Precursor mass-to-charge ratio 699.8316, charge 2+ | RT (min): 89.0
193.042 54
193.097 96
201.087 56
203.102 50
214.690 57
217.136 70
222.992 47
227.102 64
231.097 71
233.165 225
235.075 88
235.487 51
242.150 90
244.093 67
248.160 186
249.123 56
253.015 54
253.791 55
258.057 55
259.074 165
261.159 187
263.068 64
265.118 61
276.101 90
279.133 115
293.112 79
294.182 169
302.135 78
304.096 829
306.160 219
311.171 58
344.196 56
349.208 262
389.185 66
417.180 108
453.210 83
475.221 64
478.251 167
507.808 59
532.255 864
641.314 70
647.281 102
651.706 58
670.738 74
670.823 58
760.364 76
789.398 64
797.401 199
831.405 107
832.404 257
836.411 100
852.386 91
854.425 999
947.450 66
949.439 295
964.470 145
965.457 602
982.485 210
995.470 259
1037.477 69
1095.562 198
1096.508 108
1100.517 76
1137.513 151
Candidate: DGMLQGVGYETTK
Match confidence: 99%
PTMs: none
Elemental formula: C59H95N15O22S
From protein: 1-(5-phosphoribosyl)-5-[(5-phosphoribosylamino)methylideneamino] imidazole-4-carboxamide isomerase (hisA, Q8KF55)
Position in protein: 172-184
Order taken from the database: D1-M3, V7-G8, T12-K13
Matched peaks: y8 (854.425); b3 (304.096); y9-NH3 (965.457); y3 (349.208); y9 (982.485); y7 (797.401); y10 (1095.562); y2 (248.160); y4 (478.251); y9-H2O (964.470); b4 (417.180); y8-H2O (836.411); a3 (276.101); int(LQ) (242.150); int(YE) (293.112); int(ET) (231.097); y5 (641.314); a4 (389.185); int(YE-CO) (265.118); int(TT) (203.102)

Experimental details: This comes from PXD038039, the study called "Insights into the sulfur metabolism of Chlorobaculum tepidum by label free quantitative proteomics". This one is from Chlorobaculum tepidum TLS. Sample details: material: whole cell lysate; time: 20 hours post incubation. Proteins were proteolysed with trypsin. Fragmented by HCD.